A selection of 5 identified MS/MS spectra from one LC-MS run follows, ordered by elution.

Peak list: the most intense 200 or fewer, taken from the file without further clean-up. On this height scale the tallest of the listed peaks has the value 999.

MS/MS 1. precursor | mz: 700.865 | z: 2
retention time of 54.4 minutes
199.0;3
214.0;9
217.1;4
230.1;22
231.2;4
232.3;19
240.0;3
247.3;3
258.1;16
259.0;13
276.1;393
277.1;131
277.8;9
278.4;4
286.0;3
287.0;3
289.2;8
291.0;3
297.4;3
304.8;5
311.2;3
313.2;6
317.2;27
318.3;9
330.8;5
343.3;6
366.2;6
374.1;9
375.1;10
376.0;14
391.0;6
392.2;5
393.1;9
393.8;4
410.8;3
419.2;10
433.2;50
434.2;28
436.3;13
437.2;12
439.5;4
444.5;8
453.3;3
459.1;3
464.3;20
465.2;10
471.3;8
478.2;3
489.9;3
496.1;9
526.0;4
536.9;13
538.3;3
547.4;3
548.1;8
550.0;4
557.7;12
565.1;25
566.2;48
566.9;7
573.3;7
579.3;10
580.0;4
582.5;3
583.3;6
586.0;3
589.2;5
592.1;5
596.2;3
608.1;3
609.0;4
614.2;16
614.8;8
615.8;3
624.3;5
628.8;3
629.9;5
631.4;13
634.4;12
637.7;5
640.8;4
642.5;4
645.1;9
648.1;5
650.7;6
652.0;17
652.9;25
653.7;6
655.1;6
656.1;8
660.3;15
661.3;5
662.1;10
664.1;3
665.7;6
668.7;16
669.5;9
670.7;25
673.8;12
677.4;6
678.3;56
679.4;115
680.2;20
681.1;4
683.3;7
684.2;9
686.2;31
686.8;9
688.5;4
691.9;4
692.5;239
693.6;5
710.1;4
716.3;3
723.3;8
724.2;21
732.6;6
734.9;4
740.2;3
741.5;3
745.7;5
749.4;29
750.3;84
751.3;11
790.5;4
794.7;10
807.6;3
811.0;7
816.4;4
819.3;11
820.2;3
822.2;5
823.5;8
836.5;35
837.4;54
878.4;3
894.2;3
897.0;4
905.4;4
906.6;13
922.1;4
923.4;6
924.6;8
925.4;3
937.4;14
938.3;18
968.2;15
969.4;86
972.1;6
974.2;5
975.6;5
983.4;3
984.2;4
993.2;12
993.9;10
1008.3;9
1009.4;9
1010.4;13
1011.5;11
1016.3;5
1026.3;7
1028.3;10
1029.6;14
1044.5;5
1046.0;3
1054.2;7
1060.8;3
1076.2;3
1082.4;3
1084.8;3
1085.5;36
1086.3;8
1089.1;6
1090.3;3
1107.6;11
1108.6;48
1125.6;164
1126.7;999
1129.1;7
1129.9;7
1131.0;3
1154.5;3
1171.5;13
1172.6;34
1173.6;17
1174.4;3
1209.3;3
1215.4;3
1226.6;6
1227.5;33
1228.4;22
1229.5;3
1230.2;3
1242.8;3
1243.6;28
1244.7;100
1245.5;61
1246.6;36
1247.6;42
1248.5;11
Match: (tmt)-SFTLASSSDTR (99%)
Cleavages seen: 5 of 10 | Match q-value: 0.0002
Ions assigned: 276.1 is y2, 317.2 is b1, 678.3 is b4, 749.4 is b5, 836.5 is b6, 1108.6 is b9-NH3, 1125.6 is b9

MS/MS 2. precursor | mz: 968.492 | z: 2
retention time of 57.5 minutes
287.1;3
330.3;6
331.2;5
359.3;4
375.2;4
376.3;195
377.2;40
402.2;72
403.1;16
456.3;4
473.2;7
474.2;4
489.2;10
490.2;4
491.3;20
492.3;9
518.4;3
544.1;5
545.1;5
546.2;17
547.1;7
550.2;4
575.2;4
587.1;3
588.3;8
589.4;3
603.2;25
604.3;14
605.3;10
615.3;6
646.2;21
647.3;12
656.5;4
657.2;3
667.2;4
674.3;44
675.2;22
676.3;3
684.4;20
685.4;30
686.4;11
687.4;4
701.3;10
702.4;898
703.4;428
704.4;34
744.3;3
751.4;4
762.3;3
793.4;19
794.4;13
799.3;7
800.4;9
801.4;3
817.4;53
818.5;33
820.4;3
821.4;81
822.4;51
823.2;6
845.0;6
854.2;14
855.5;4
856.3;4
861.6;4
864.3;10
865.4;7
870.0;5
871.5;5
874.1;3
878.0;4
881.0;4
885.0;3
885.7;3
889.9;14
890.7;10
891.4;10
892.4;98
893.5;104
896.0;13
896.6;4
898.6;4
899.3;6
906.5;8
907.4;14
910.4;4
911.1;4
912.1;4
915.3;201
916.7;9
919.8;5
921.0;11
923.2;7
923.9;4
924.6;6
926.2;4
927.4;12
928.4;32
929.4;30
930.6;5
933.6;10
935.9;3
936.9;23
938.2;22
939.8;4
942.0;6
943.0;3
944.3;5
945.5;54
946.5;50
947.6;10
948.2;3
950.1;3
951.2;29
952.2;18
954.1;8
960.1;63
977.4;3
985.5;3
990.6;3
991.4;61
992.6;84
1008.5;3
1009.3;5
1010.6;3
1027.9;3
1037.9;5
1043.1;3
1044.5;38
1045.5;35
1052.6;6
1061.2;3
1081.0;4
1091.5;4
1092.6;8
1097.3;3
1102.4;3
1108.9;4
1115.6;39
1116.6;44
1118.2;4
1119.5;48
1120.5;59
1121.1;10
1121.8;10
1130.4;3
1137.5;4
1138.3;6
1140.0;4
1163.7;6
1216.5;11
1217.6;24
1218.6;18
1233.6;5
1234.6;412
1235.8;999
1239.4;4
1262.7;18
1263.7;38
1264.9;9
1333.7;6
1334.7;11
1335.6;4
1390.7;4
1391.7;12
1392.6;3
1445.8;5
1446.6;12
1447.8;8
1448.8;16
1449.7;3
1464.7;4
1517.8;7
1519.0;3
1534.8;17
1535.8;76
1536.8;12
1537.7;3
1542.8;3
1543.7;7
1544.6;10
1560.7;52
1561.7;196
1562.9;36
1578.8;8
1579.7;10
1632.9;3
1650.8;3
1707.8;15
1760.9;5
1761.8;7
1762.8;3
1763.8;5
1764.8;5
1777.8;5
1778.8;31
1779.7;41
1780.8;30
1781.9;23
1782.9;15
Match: (tmt)-GDSGGAFAVQDPNDK(tmt) (99%)
Cleavages seen: 10 of 14 | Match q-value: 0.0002
Ions assigned: 376.3 is y1, 377.2 is y1 isotope, 402.2 is b2, 403.1 is b2 isotope, 491.3 is y2, 492.3 is y2 isotope, 603.2 is b5, 646.2 is a6, 674.3 is b6, 675.2 is b6 isotope, 684.4 is y4-H2O, 685.4 is y4-NH3, 686.4 is y4-NH3 isotope, 702.4 is y4, 703.4 is y4 isotope, 817.4 is y5, 818.5 is y5 isotope, 821.4 is b7, 822.4 is b7 isotope, 892.4 is b8, 928.4 is y6-NH3, 945.5 is y6, 991.4 is b9, 1044.5 is y7, 1115.6 is y8, 1119.5 is b10, 1217.6 is b11-NH3, 1218.6 is b11-NH3 isotope, 1234.6 is b11, 1560.7 is b14

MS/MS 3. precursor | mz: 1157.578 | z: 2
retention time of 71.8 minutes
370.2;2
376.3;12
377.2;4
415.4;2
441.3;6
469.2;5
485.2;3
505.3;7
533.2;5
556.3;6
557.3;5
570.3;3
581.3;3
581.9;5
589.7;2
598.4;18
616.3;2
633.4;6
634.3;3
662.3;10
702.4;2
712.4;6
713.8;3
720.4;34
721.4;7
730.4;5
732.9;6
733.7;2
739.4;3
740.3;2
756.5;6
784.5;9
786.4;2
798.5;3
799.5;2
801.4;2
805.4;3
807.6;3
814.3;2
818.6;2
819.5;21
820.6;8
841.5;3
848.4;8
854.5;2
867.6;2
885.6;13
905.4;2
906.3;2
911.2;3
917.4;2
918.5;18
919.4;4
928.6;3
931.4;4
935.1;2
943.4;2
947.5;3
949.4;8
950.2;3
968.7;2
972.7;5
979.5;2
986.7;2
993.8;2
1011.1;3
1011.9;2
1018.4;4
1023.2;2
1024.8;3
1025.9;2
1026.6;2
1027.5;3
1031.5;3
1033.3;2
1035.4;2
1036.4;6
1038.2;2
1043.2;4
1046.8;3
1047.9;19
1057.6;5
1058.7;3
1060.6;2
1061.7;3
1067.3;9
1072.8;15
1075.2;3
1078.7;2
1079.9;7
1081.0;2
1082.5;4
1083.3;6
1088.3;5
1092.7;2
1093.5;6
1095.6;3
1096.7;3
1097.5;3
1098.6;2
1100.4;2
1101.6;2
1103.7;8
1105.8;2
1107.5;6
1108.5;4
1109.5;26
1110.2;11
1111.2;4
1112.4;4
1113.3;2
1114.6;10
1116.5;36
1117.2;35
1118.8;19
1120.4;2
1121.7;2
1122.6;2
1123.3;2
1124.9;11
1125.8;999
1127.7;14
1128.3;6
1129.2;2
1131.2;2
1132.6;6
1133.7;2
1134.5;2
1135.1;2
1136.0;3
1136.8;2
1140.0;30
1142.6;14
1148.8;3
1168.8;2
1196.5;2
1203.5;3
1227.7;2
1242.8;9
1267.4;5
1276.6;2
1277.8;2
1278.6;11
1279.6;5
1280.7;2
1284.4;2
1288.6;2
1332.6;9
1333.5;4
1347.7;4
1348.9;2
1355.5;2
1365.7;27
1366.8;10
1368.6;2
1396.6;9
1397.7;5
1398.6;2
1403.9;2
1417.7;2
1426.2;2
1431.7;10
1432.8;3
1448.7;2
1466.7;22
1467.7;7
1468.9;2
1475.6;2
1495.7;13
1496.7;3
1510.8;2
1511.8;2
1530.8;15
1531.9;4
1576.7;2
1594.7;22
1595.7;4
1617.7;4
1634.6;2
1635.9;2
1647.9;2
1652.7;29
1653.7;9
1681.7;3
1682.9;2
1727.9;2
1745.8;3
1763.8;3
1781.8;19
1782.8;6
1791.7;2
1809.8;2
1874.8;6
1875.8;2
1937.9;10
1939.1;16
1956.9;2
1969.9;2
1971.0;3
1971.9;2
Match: (tmt)-M(ox)GVEWTSC(cam)AEVVSQEK(tmt) (90%)
Cleavages seen: 5 of 15 | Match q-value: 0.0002
Ions assigned: 720.4 is y4, 721.4 is y4 isotope, 819.5 is y5, 820.6 is y5 isotope, 1365.7 is y10, 1366.8 is y10 isotope, 1466.7 is y11, 1467.7 is y11 isotope, 1594.7 is b12, 1595.7 is b12 isotope, 1652.7 is y12, 1653.7 is y12 isotope

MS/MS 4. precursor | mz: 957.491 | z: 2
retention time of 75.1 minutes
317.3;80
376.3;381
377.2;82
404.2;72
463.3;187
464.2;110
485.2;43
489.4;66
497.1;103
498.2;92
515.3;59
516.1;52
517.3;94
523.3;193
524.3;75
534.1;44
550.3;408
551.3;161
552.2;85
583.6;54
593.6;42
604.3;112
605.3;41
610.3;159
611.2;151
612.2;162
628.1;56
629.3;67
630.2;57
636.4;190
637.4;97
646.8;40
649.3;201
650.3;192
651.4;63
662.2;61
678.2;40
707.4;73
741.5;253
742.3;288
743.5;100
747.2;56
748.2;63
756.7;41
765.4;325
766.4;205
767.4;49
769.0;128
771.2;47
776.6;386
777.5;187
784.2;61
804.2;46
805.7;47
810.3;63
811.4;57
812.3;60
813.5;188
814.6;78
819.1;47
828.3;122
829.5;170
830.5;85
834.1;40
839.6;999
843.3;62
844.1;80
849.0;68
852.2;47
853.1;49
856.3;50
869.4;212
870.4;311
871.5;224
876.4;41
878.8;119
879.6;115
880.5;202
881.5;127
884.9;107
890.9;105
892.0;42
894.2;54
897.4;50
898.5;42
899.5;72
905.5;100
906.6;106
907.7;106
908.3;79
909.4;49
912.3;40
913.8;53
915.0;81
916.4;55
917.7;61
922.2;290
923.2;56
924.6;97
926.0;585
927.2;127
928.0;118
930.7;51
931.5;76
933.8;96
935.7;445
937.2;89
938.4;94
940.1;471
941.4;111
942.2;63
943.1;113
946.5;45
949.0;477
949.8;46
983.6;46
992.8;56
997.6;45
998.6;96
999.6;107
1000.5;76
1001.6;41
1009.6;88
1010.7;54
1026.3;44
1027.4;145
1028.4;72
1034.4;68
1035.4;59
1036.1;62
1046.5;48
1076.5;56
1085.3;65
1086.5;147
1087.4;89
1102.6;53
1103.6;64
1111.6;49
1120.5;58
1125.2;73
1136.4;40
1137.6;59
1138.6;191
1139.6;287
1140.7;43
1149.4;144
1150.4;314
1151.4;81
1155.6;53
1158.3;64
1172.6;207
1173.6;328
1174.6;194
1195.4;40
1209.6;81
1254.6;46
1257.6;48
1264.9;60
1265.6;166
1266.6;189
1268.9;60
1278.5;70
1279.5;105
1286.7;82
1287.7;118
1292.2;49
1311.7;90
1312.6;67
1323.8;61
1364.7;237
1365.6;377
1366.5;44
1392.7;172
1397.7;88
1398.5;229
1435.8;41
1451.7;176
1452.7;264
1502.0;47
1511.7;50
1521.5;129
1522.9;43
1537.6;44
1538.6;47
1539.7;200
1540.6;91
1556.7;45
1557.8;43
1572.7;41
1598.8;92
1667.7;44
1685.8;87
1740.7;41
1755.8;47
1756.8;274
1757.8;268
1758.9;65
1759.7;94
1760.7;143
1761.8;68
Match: (tmt)-SSLSGDEEDELFK(tmt) (90%)
Cleavages seen: 11 of 12 | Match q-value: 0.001
Ions assigned: 317.3 is b1, 376.3 is y1 or a2, 404.2 is b2, 489.4 is a3, 517.3 is b3, 523.3 is y2, 524.3 is y2 isotope, 604.3 is b4, 605.3 is b4 isotope, 636.4 is y3, 637.4 is y3 isotope, 765.4 is y4, 766.4 is y4 isotope, 776.6 is b6, 777.5 is b6 isotope, 880.5 is y5, 881.5 is y5 isotope, 905.5 is b7, 1009.6 is y6, 1010.7 is y6 isotope, 1034.4 is b8, 1120.5 is y7-H2O, 1138.6 is y7, 1149.4 is b9, 1278.5 is b10, 1397.7 is y10, 1538.6 is b12

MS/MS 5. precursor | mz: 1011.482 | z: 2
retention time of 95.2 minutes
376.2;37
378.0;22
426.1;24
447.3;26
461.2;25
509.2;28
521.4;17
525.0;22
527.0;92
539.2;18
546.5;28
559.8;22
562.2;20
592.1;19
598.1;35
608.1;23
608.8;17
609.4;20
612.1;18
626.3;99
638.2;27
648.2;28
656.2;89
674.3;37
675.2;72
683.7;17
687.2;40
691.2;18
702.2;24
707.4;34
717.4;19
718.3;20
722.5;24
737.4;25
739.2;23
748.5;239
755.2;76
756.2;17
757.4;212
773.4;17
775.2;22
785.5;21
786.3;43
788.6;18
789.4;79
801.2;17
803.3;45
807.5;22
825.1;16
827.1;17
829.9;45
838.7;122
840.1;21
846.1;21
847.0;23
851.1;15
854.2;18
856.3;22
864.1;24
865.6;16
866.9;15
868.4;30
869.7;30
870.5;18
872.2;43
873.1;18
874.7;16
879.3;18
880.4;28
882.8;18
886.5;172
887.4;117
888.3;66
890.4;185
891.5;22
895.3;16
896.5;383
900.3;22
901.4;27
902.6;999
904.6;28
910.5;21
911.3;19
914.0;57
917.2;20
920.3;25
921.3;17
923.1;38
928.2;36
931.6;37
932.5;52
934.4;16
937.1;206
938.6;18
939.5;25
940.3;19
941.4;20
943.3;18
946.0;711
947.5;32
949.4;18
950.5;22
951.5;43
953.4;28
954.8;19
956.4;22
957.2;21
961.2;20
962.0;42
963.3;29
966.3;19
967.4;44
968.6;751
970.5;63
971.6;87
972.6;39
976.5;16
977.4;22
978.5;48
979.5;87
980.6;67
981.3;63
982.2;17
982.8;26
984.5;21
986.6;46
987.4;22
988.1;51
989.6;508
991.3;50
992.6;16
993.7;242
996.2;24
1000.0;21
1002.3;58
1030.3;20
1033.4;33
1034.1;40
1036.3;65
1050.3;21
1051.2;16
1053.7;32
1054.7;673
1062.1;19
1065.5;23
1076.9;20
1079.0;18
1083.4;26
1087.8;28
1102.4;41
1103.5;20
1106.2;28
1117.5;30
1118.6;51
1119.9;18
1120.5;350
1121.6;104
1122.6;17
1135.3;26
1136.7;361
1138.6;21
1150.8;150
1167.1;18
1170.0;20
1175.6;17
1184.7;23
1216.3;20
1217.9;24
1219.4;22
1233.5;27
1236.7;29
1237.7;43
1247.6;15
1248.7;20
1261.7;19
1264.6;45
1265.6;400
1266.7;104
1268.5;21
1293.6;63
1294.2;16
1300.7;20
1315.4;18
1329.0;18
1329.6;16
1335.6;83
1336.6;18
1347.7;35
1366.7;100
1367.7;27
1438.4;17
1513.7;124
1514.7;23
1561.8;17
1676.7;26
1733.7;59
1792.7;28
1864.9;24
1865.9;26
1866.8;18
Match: (tmt)-FGSWMTDPLAPEGDNR (90%)
Cleavages seen: 7 of 15 | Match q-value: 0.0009
Ions assigned: 461.2 is y4, 707.4 is b4, 838.7 is b5, 939.5 is b6, 968.6 is y9, 1054.7 is b7, 1184.7 is y11, 1264.6 is b9, 1335.6 is b10, 1336.6 is b10 isotope

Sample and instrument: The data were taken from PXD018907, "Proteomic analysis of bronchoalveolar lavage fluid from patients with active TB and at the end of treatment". Species of origin: Homo sapiens. Sample conditions: material: bronchoalveolar lavage fluid supernatant; mixed groups: active TB pretreatment and end of treatment in one TMT set; extract: albumin and IgG depleted, C18 StageTip fractionated peptides; fraction: fraction 3. Cleavage enzyme: trypsin. The instrument in this experiment was Orbitrap Fusion Lumos; ions were fragmented by CID. Low-resolution MS/MS; allow 0.5 m/z on fragment masses.